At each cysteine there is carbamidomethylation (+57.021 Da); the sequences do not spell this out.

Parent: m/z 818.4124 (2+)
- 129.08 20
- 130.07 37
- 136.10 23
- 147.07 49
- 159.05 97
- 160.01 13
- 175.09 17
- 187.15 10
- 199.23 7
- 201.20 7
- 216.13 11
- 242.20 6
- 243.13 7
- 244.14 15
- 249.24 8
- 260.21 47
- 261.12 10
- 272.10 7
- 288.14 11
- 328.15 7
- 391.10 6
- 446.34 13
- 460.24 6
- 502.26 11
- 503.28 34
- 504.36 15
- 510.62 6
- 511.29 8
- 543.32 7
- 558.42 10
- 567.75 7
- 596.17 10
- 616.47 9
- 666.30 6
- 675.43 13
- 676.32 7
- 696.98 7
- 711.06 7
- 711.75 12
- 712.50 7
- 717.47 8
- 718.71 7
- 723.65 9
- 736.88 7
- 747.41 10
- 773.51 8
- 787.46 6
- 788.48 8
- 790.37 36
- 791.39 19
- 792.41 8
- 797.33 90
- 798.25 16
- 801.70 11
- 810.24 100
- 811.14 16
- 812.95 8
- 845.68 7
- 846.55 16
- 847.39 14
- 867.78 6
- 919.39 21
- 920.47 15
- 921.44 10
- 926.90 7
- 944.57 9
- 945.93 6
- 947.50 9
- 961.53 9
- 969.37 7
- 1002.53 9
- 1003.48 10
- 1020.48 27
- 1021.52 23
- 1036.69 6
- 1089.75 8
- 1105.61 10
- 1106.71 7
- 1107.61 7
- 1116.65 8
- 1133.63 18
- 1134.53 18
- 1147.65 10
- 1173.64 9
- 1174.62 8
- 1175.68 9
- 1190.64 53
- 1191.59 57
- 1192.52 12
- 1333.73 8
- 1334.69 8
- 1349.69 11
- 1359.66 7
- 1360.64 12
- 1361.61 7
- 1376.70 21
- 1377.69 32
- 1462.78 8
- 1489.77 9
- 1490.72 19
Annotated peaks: 810.24: precursor-NH3 2+, 159.05: W immonium, 1190.64: b10, 147.07: y1, 260.21: y2, 130.07: y1-NH3, 790.37: b6, 503.28: y4, 1020.48: b8, 1376.70: b11, 919.39: b7, 129.08: y1-H2O, 791.39: b6 M+1, 1133.63: b9, 846.55: y7, 920.47: b7 M+1, 504.36: y4 M+1, 446.34: y3, 675.43: b5, 288.14: b2-NH3, 1003.48: b8-NH3, 558.42: b4-H2O or b9-H2O 2+, 723.65: y12 2+, 1002.53: b8-H2O, 1489.77: b12, 1173.64: b10-NH3, 961.53: y8, 1175.68: y10, 616.47: y5, 717.47: y6, 1174.62: b10-NH3 M+1, 1116.65: b9-NH3, 1359.66: b11-NH3, 243.13: y2-NH3, 676.32: b5 M+1, 242.20: y2-H2O, 460.24: b7 2+, 666.30: y11 2+
Putative IDs:
1) [+43.0058]-FNRDVDETIGWIK	70%
Observed mass: 1634.810 Da

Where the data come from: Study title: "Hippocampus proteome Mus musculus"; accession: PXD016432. Sample species: Mus musculus. The study tested whether faecal microbiota transplant from aged donor mice into antibiotic-treated young adult recipients alters the hippocampus, comparing recipients of aged-donor and age-matched adult-donor microbiota. Label-free quantitative proteomics was applied to recipient hippocampus tissue. Peptides were generated by digestion with trypsin. Run on Orbitrap Fusion ETD, fragmented with HCD. Fragment m/z values are accurate only to about 0.5.